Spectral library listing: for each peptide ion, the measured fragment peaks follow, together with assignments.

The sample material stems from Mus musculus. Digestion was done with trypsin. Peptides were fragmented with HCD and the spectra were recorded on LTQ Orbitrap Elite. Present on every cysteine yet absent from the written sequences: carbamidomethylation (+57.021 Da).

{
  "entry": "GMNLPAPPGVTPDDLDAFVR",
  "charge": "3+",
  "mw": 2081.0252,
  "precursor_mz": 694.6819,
  "productMz": [110.071, 113.071, 114.742, 120.081, 124.244, 129.102, 130.086, 136.075, 141.102, 147.112, 155.082, 159.077, 161.074, 169.097, 173.107, 175.118, 178.779, 181.531, 183.149, 185.092, 188.074, 189.069, 200.138, 211.144, 213.087, 215.137, 220.470, 228.133, 233.095, 235.118, 242.151, 252.134, 254.150, 257.161, 258.144, 261.090, 270.161, 275.172, 303.112, 306.145, 318.182, 323.209, 328.114, 337.187, 351.204, 364.235, 371.176, 374.172, 388.203, 388.255, 406.212, 416.192, 434.240, 452.256, 459.357, 466.209, 470.229, 492.294, 493.292, 519.293, 524.260, 592.347, 596.324, 607.313, 620.336, 624.320, 701.852, 702.364, 720.401, 740.874, 741.383, 749.882, 765.414, 806.477, 833.434, 835.432, 866.472, 892.484, 893.471, 903.533, 950.462, 951.441, 1047.512, 1093.538, 1148.562, 1152.574, 1162.557, 1180.570, 1187.006, 1230.173, 1304.654, 1401.697, 1459.778],
  "i": [21.2, 14.2, 4.9, 19.3, 5.4, 6.6, 6.9, 7.3, 7.8, 6.5, 9.8, 7.5, 17.9, 9.8, 5.6, 14.8, 7.2, 26.3, 47.3, 14.4, 11.0, 30.7, 11.3, 21.9, 8.2, 7.6, 6.9, 7.5, 29.3, 9.6, 9.0, 11.2, 15.8, 17.1, 19.1, 35.6, 11.9, 12.6, 79.2, 19.8, 7.1, 11.0, 18.7, 10.1, 24.0, 17.9, 8.2, 15.0, 13.4, 22.4, 7.2, 15.6, 19.7, 38.3, 7.4, 8.3, 8.9, 48.7, 15.6, 15.1, 27.8, 33.1, 17.9, 27.2, 15.1, 38.7, 9.9, 13.6, 21.3, 9.3, 9.8, 79.9, 10.1, 33.9, 8.8, 50.9, 19.5, 18.9, 13.4, 41.9, 22.4, 11.1, 100.0, 24.1, 24.3, 14.2, 22.6, 30.1, 9.0, 9.6, 21.5, 14.3, 15.7],
  "assignment": ["", "", "", "imm F", "", "", "", "", "", "", "", "", "a(2)", "", "", "y(1)", "", "", "", "", "", "b(2)", "", "", "", "", "", "", "", "", "", "internal PPG", "internal PGV", "y(2)-NH3", "internal GVT", "", "", "", "b(3)", "", "internal AFV", "", "internal PDD", "", "internal PPGV", "", "", "", "a(4)", "", "", "b(4)", "", "", "", "", "", "y(4)", "", "internal PAPPGV", "y(9)++", "", "", "y(5)", "", "y(11)++", "", "", "y(6)", "y(14)-H2O++", "y(14)-H2O++ M+1", "y(14)++", "", "", "", "y(7)", "", "", "", "", "y(8)", "", "y(9)", "", "y(10)", "", "", "", "", "", "y(12)", "y(13)", ""]
}
Confidence: 0.99

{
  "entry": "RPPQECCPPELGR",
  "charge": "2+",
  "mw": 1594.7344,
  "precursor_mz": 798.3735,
  "productMz": [110.071, 112.087, 115.086, 116.071, 133.042, 136.076, 145.096, 155.904, 157.109, 158.092, 166.700, 171.075, 175.119, 178.063, 181.536, 226.119, 227.102, 233.129, 237.133, 290.152, 300.816, 301.452, 324.158, 345.226, 464.096, 668.369, 768.357, 789.862, 790.351, 883.367, 900.382, 928.386, 988.436, 1159.900, 1223.519, 1342.583, 1343.608, 1439.648],
  "i": [17.6, 41.1, 20.6, 22.7, 19.4, 89.6, 18.9, 17.8, 27.7, 37.1, 19.0, 28.8, 79.5, 20.7, 31.6, 43.5, 32.2, 53.1, 25.4, 18.8, 19.4, 20.1, 23.7, 64.8, 21.7, 44.1, 30.9, 100.0, 35.6, 37.7, 52.2, 68.8, 23.9, 23.6, 37.1, 46.0, 23.7, 75.8],
  "assignment": ["", "imm R-NH3", "", "", "imm C(cam)", "", "", "", "y(1)-H2O", "y(1)-NH3", "", "", "y(1)", "", "", "internal PQ", "internal PE", "", "b(2)-NH3", "", "", "", "internal PPE", "y(3)", "", "y(6)", "b(6)", "p-NH3++", "", "", "a(7)", "b(7)", "y(8)", "", "", "y(11)", "", "y(12)"]
}
Confidence: 0.99

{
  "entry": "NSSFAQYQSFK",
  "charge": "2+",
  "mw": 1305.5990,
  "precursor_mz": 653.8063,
  "productMz": [110.071, 115.087, 116.070, 120.081, 127.086, 128.070, 129.066, 129.102, 130.086, 131.673, 136.075, 136.942, 140.285, 141.066, 143.081, 145.097, 147.112, 155.081, 156.293, 157.061, 158.092, 159.712, 166.062, 167.080, 169.097, 171.076, 172.599, 174.087, 175.119, 181.096, 181.535, 183.149, 185.056, 199.071, 200.103, 201.122, 202.081, 203.277, 207.113, 208.421, 224.103, 226.118, 228.135, 235.109, 242.150, 253.095, 254.078, 260.162, 261.159, 265.128, 268.128, 271.104, 272.171, 292.129, 341.144, 341.219, 346.187, 347.170, 381.214, 402.189, 412.219, 423.170, 430.230, 492.247, 509.271, 604.802, 625.309, 636.291, 637.293, 644.834, 672.335, 674.383, 783.380, 787.464, 800.408, 834.383, 835.387, 848.467, 871.434, 887.457, 941.510, 1018.507, 1090.581, 1095.562, 1105.535],
  "i": [38.5, 21.2, 13.0, 81.6, 60.9, 13.7, 34.4, 80.0, 19.9, 13.2, 69.3, 13.3, 14.8, 25.5, 44.4, 48.6, 51.4, 56.6, 20.6, 49.2, 18.3, 15.2, 16.9, 25.9, 18.6, 92.9, 18.2, 62.9, 58.8, 19.0, 65.5, 29.9, 22.6, 32.7, 31.8, 18.3, 74.1, 17.5, 38.7, 16.3, 20.4, 36.1, 23.1, 19.9, 65.4, 19.5, 30.6, 30.2, 19.6, 20.0, 49.4, 50.1, 20.9, 28.8, 31.5, 29.9, 23.6, 34.5, 57.4, 19.1, 31.9, 26.3, 97.5, 33.5, 39.3, 20.5, 18.1, 26.9, 27.2, 30.2, 75.8, 60.0, 26.0, 30.5, 30.1, 27.5, 33.6, 37.3, 100.0, 24.9, 45.4, 56.7, 29.4, 23.4, 36.9],
  "assignment": ["", "", "", "imm F", "", "", "", "y(1)-H2O", "y(1)-NH3", "", "imm Y", "", "", "", "", "", "y(1)", "", "", "", "", "", "", "", "", "", "", "a(2)", "", "", "", "", "b(2)-NH3", "", "", "", "b(2)", "", "", "", "", "", "", "", "", "", "", "", "", "", "", "b(3)-H2O", "", "", "", "", "", "internal FAQ", "y(3)", "", "", "", "", "y(4)-NH3", "y(4)", "", "", "", "", "", "y(5)", "", "y(6)-NH3", "", "y(6)", "", "", "", "y(7)", "", "", "y(8)", "", "", "y(9)"]
}
Confidence: 0.99